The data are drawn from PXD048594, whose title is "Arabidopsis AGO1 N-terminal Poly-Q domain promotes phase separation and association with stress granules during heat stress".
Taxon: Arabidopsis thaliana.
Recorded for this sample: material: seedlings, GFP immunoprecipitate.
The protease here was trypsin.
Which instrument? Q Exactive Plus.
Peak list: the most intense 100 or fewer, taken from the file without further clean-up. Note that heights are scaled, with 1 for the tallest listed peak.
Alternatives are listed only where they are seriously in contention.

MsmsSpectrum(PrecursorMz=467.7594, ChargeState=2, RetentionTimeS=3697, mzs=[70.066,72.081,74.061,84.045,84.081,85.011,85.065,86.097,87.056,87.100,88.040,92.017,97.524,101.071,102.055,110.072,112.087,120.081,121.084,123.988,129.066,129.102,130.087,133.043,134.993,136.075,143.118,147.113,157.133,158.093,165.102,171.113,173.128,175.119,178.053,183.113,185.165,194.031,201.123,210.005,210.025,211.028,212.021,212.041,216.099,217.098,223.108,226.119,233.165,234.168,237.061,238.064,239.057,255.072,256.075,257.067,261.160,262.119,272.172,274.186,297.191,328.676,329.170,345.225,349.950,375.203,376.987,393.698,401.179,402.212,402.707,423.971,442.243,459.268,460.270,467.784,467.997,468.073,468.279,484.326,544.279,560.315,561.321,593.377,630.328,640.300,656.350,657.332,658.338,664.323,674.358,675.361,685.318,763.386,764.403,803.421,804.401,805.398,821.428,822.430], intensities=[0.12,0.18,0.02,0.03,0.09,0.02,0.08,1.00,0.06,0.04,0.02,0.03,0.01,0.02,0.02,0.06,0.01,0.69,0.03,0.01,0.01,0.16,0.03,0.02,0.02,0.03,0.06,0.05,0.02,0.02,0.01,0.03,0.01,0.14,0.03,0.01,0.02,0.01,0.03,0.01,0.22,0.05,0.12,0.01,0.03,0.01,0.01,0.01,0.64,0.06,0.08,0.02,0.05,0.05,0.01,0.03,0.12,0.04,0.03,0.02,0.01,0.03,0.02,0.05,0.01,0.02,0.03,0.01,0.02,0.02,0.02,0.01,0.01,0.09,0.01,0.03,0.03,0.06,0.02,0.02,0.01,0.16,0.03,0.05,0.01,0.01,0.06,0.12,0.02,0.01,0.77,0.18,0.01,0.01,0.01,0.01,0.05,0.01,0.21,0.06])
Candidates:
  LFNTNAVR	99%
Modifications: none | Elemental formula: C41H67N13O12 | Error: +1.1 ppm | Bond coverage: 7 of 7 | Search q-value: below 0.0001
Fragment ions: immonium V 72.081, immonium T 74.061, immonium L/I 86.097, immonium N 87.056, immonium L/I M+1 87.100, immonium R-NH3 112.087, immonium F 120.081, immonium F M+1 121.084, internal AV-CO 143.118, y1-NH3 158.093, internal AV 171.113, y1 175.119, internal NT 216.099, a2 233.165, a2 M+1 234.168, b2 261.160, internal FN 262.119, y2 274.186, y6-H2O++ 328.676, y6-NH3++ 329.170, y3 345.225, b3 375.203, internal NTNA 401.179, y7-H2O++ 402.212, y7-NH3++ 402.707, y4-NH3 442.243, y4 459.268, y4 M+1 460.270, y5 560.315, y5 M+1 561.321, y6-H2O 656.350, y6-NH3 657.332, y6-NH3 M+1 658.338, y6 674.358, y6 M+1 675.361, y7-H2O 803.421, y7-NH3 804.401, y7-NH3 M+1 805.398, y7 821.428, y7 M+1 822.430